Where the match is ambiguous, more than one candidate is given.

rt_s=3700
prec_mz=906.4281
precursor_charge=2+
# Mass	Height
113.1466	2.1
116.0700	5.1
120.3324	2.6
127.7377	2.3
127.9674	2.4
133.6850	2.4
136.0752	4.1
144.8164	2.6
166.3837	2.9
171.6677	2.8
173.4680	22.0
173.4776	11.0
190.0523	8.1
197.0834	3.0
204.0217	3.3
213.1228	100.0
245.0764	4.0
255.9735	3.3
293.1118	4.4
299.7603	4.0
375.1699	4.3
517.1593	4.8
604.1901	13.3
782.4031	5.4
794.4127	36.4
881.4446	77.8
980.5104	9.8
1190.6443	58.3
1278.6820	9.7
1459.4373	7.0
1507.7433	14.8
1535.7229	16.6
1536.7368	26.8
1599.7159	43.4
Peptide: (+42.01)-M(+15.99)DETSPLVSPERAQPP - 90%
PTMs: acetylation on the N-terminus and oxidation on M1 | Theoretical neutral mass: 1810.8407 Da | Mass error: +0.5 ppm | Share of listed intensity explained: 78% | Bonds covered: 7 of 15 | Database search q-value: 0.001 | Protein: Phosphatidylinositol 4-kinase type 2-alpha (PI4K2A, Q9BTU6) | Residues: 1-16 | Taxon: Homo sapiens | Precursor neutral mass: 1810.842 Da
Explained peaks: y1 116.0700, b1 190.0523, y2 213.1228, int DE 245.0764, b4-18 517.1593, b5-18 604.1901, y7 794.4127, y8 881.4446, y9 980.5104, y11 1190.6443, b14-64 1535.7229, b14-64 13C 1536.7368, b14 1599.7159

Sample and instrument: The specimen is from Homo sapiens. Cells lysed, HLA-DQ purified with anti-DQ antibody (SPV-L3), peptides eluted with acetic acid, RP-HPLC fractionated, concatenated fractions analysed by nanoLC on Orbitrap Fusion, data-dependent acquisition. Sample conditions: material: B lymphoblastoid cells (EBV-transformed), HLA-DQ8 immunopurified peptides; extract: anti-HLA-DQ immunoaffinity, acid elution. Protease treatment was omitted before the peptides were measured. Instrument for these spectra: Orbitrap Fusion.